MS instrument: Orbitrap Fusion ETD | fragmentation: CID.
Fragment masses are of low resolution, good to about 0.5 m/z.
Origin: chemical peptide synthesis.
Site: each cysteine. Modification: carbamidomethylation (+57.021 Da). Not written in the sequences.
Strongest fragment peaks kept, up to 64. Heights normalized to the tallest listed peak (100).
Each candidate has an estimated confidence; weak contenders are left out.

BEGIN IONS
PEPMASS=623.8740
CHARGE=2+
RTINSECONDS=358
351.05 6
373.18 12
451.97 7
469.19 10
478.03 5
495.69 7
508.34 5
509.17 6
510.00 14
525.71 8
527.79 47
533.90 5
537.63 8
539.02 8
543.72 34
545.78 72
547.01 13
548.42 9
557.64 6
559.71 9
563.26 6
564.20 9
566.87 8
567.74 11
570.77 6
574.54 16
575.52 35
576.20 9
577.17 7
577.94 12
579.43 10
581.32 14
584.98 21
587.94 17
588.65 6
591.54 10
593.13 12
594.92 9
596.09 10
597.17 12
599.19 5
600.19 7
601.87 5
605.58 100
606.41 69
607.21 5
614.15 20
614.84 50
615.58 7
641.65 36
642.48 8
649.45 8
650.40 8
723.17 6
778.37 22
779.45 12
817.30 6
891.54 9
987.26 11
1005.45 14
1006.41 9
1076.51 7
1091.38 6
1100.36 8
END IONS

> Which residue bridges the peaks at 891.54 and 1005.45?
Between the peaks lies a gap of 113.91, matching asparagine (N), for which the residue mass is 114.04.

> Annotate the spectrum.
373.18 y(3), 649.45 y(5), 778.37 y(6), 891.54 y(7), 1005.45 y(8), 1076.51 y(9), 539.02 y(9)^2, 469.19 b(5), 987.26 b(9), 1100.36 b(10), 581.32 b(6)-NH3, 614.84 precursor-H2O^2, 779.45 y(6) 13C, 1006.41 y(8) 13C

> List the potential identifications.
GLANLEYLLLK
Chance of being right: 99%

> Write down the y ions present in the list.
y3, y5, y6, y7, y8 and y9.

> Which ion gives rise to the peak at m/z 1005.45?
The identity of the m/z 1005.45 peak is y(8): the last 8 residues (NLEYLLLK), charge 1+.